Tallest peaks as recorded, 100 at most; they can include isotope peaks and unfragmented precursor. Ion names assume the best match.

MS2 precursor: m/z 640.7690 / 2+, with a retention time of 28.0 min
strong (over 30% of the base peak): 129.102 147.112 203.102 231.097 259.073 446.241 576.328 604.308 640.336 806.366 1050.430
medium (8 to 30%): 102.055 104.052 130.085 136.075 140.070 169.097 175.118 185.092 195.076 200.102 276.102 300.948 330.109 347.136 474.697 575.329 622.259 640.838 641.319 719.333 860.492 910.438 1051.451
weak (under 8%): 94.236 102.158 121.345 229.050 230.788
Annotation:
  203.102 a2
  446.241 y4
  129.102 y1-H2O
  147.112 y1
  231.097 b2
  1050.430 y10
  806.366 y8
  604.308 y6
  719.333 y7
  130.085 y1-NH3
  169.097 internal PA
  102.055 imm(E)
  104.052 imm(M)
What it could be:
  TEEDSN[+0.9840]GTPAMK, near certain
PTMs: deamidation on N6
Formula: C50H81N13O24S
Mass error: -0.3 ppm
Explained intensity: 56%
Taxon: Mytilus edulis
Precursor neutral mass: 1279.523 Da

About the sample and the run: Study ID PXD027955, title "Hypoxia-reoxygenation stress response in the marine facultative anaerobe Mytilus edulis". The biological material was derived from Mytilus edulis. Recorded for this sample: material: digestive gland mitochondria; extract: phosphoprotein enrichment; treatment: normoxic control. The proteins underwent trypsin digestion. Instrument | Q Exactive.